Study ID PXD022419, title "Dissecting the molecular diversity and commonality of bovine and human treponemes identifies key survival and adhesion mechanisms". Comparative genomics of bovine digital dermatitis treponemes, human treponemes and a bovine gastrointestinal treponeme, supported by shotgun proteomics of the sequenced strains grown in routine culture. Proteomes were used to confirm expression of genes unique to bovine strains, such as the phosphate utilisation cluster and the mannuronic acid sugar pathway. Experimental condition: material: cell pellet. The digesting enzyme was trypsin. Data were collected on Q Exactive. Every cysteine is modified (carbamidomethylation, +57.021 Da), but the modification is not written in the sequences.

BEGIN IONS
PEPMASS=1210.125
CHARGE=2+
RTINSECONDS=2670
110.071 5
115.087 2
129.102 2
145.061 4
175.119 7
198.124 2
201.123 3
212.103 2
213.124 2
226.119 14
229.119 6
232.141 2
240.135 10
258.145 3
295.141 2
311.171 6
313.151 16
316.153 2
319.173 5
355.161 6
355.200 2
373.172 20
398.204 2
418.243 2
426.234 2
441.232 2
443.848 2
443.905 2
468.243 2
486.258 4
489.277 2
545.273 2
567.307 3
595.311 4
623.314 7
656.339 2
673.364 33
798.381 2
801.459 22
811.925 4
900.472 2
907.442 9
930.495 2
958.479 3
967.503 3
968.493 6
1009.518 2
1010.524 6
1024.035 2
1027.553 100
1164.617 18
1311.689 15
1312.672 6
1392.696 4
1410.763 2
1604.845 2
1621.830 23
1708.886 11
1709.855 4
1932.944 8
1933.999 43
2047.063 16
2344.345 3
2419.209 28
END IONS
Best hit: GSLDLPQSPNVFHPEKPSAVGSR
Estimated probability: 0.99
PTMs: none; Formula: C106H167N31O34; Calculated mass: 2418.2292 Da; Backbone bonds with an ion: 17 of 22; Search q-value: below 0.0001; Protein match: Cytoplasmic filament protein A (HMPREF9195_01618, A0AA87TEN0); Stretches of unproven order: G1-S2, P6-Q7, P9-N10, P17-S18, G21-S22
Peak annotations: 175.119 y1; 319.173 y3; 418.243 y4; 489.277 y5; 673.364 y7; 801.459 y8; 930.495 y9; 1027.553 y10; 1164.617 y11; 1311.689 y12; 656.339 y12(2+); 1410.763 y13; 1621.830 y15; 1708.886 y16; 1933.999 y18; 967.503 y18(2+); 2047.063 y19; 1024.035 y19(2+); 145.061 b2; 258.145 b3; 373.172 b4; 486.258 b5; 1392.696 b13; 1010.524 y10-17; 1604.845 y15-17; 958.479 y18-18(2+); 240.135 b3-18; 355.161 b4-18; 468.243 b5-18; 198.124 internal PQ-28; 201.123 internal SL; 212.103 internal PN; 226.119 internal PQ; 229.119 internal LD; 295.141 internal PQS-18; 311.171 internal PNV; 313.151 internal PQS; 316.153 internal SLD; 355.200 internal PEK; 398.204 internal SPNV; 426.234 internal LPQS; 623.314 internal PQSPNV; 110.071 Imm-H